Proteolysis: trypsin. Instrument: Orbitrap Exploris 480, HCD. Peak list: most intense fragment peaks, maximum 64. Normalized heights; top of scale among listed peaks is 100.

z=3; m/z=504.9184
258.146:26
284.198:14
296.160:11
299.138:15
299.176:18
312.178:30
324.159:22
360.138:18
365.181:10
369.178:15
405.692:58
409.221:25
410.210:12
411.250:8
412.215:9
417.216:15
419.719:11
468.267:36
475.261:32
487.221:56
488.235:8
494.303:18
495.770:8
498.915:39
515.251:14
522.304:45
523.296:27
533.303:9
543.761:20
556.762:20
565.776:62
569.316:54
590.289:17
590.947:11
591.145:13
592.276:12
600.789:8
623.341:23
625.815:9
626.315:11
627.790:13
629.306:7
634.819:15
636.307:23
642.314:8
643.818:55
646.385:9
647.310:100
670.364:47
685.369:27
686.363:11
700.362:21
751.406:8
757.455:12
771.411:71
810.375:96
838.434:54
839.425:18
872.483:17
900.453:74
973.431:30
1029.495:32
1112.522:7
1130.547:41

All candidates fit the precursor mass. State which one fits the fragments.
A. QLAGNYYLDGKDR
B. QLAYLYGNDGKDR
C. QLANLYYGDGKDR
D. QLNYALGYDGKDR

QLANLYYGDGKDR, candidate C. Matched b and y ions by option: 8 for A, 4 for B, 11 for C and 5 for D.

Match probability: 99%
Ion assignments: b3-NH3 (296.160), y6++ (324.159), y7++ (405.692), b4-H2O (409.221), b4-NH3 (410.210), y4 (475.261), y8++ (487.221), precursor-H2O+++ (498.915), b5-H2O (522.304), b5-NH3 (523.296), y9++ (543.761), y5 (590.289), y10-NH3++ (592.276), y10++ (600.789), y11-NH3++ (627.790), y6-H2O (629.306), y11++ (636.307), y6 (647.310), b6-H2O (685.369), b6-NH3 (686.363), y7 (810.375), y8 (973.431)
Likely also present: ILGVTEETTTGVHR (3+, m/z 504.94): b3 (284.198), y2 (312.178), y4 (468.267), y5 (569.316), y6 (670.364), y7 (771.411), y8 (900.453), y9 (1029.495), y10 (1130.547)